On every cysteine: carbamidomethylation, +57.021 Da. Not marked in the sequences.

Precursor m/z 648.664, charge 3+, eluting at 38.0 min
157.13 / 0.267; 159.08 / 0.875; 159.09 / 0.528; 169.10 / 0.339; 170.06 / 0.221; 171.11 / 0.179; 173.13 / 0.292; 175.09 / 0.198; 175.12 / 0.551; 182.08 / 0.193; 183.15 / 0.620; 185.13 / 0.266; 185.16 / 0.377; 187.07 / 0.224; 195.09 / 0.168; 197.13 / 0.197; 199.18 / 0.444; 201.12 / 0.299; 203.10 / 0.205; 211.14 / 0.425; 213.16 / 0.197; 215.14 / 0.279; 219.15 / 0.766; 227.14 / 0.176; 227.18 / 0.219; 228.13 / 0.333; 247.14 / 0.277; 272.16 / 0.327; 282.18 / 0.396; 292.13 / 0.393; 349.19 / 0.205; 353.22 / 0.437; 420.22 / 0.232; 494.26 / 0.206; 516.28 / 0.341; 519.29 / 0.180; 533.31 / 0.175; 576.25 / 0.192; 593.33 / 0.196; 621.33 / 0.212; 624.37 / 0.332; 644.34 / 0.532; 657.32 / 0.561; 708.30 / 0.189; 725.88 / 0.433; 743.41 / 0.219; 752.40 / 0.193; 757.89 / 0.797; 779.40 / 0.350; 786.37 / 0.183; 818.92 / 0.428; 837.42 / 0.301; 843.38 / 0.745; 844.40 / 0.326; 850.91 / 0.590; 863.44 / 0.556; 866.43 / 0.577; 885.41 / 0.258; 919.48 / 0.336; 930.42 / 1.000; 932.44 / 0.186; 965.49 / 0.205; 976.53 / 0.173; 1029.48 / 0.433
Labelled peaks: y4+ = 494.26, y5+ +Y = 657.32, y6+ +E = 786.37, y7+ +G = 843.38, y8+ +S = 930.42, y9+ +V = 1029.48, b2+ +SA = 159.08, b3+ +L = 272.16, b7+ = 624.37, y5-CH4SO+ = 593.33, y8-CH4SO+ = 866.43, y9-CH4SO+ = 965.49, ALP internal = 282.18, PIAA internal = 353.22, PIAAY internal = 516.28
Suggested sequence: SALPIAAYQVSGEYSM(ox)IK, 0.99
Modified residues: oxidation on M16 | Elemental formula: C87H138N20O28S | Intensity explained: 30% | Cleavages seen: 9 of 17 | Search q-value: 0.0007 | Precursor neutral mass: 1942.970 Da

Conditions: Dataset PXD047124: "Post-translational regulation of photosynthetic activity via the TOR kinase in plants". Source species: Nicotiana benthamiana. The sample: material: leaf; treatment: biotin labelling; time: 30 min; extract: streptavidin enrichment of biotinylated proteins. The proteins were cleaved with trypsin. Instrument: Q Exactive (fragmentation by HCD).